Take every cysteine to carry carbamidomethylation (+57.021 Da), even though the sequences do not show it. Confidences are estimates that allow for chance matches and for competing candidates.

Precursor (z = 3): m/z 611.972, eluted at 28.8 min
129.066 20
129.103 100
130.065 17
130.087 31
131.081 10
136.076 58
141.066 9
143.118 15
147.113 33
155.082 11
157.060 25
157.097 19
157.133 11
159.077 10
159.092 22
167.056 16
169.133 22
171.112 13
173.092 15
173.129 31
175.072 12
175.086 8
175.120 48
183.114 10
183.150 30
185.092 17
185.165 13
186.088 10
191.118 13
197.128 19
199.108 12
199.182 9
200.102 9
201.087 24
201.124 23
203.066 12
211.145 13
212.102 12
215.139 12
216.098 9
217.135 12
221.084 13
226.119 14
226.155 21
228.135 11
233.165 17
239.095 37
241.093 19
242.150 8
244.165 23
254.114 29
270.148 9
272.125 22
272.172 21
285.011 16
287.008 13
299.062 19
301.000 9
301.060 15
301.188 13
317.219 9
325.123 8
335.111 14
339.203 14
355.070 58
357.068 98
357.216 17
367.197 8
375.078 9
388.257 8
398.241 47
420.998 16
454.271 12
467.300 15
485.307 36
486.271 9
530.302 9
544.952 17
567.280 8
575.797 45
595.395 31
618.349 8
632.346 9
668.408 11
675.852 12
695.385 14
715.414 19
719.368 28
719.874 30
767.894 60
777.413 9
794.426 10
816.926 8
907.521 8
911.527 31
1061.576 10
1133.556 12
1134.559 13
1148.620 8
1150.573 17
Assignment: SDPPSSIPFEWYRPR
Estimated probability: 0.99
Could also be: none in contention
Intensity explained: 22% | Cleavages seen: 8 of 14 | Measured neutral mass: 1832.894 Da
Marked peaks:
m/z 136.076: imm(Y)
m/z 159.092: imm(W)
m/z 175.072: a_2
m/z 175.120: y_1
m/z 203.066: b_2
m/z 272.125: a_3
m/z 272.172: y_2
m/z 567.280: y_8-17^2
m/z 575.797: y_8^2
m/z 675.852: y_10^2
m/z 719.368: y_11^2
m/z 719.874: y_11^2 isotope
m/z 767.894: y_12^2
m/z 777.413: y_5
m/z 1133.556: y_8-17
m/z 1134.559: y_8-17 isotope
m/z 1150.573: y_8

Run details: The material is from Nitrospira moscoviensis. The sample: strain: M-1; genome: NZ_CP011801.1; material: cells; medium: NOB mineral salts medium with nitrite; setting: membrane bioreactor, steady state; extract: membrane protein fraction (DDM solubilised). Proteins were digested with trypsin. Spectra from Q Exactive.